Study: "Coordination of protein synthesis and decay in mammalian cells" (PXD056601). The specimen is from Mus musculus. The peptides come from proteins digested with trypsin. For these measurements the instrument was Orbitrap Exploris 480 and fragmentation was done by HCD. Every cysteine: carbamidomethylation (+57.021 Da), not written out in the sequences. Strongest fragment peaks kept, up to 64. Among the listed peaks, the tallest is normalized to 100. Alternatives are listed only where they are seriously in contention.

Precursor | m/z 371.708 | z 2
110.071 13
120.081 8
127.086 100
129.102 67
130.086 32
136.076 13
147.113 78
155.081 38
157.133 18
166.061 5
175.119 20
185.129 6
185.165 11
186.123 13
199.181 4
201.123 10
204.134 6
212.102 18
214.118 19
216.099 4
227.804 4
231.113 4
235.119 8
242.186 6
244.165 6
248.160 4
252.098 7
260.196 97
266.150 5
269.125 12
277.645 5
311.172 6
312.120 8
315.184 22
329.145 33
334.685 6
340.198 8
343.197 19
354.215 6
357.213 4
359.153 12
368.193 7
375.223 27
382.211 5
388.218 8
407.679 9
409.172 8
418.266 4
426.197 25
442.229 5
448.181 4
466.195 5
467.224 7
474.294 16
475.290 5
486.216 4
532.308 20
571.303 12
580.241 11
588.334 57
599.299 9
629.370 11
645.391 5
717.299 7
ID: GPNVDIK
Confidence in the match: confident, 99%
Organism: Mus musculus
Precursor neutral mass: 741.401 Da
Order not shown by the fragments: none
Marked peaks: a2 (127.086); y1-18 (129.102); y1-17 (130.086); y1 (147.113); b2 (155.081); int NV-28 (186.123); int PN (212.102); int NV (214.118); y2-18 (242.186); b3-17 (252.098); y2 (260.196); b3 (269.125); int PNV (311.172); int NVD (329.145); y6-17(2+) (334.685); a4 (340.198); y6(2+) (343.197); y3-18 (357.213); b4 (368.193); y3 (375.223); int PNVD (426.197); int NVDI (442.229); b5-17 (466.195); y4 (474.294); y5-17 (571.303); y5 (588.334)